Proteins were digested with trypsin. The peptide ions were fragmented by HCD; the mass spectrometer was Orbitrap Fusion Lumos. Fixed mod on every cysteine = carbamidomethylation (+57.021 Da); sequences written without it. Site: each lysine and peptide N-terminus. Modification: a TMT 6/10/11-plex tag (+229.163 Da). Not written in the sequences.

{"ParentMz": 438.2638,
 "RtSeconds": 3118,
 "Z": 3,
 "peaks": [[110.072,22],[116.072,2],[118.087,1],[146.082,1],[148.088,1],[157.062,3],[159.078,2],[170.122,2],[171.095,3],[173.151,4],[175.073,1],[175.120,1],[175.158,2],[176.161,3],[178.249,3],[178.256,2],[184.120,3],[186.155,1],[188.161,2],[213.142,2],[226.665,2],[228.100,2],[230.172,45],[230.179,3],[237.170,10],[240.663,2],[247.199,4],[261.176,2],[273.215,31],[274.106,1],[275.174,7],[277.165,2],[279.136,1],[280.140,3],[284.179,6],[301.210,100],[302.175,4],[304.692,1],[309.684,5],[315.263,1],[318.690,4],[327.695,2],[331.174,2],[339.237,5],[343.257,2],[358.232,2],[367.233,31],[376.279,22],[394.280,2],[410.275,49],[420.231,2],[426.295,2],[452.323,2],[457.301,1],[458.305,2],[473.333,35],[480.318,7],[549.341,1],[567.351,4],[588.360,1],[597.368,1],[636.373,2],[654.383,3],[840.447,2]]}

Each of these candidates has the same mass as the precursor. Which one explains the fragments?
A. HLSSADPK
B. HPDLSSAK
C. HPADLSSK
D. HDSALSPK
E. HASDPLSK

Option A: HLSSADPK. Counting the matched b and y ions gives 13 for A, 3 for B, 3 for C, 6 for D and 3 for E.

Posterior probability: 99%
Explained peaks:
- 110.072: imm. H
- 184.120: b1^2
- 230.172: whole tag
- 237.170: y2^2
- 240.663: b2^2
- 274.106: int. SAD
- 275.174: b3-H2O^2
- 284.179: b3^2
- 318.690: b4-H2O^2
- 327.695: b4^2
- 339.237: a1
- 367.233: b1
- 376.279: y1
- 452.323: a2
- 473.333: y2
- 480.318: b2
- 549.341: b3-H2O
- 567.351: b3
- 588.360: y3
- 636.373: b4-H2O
- 654.383: b4
- 840.447: b6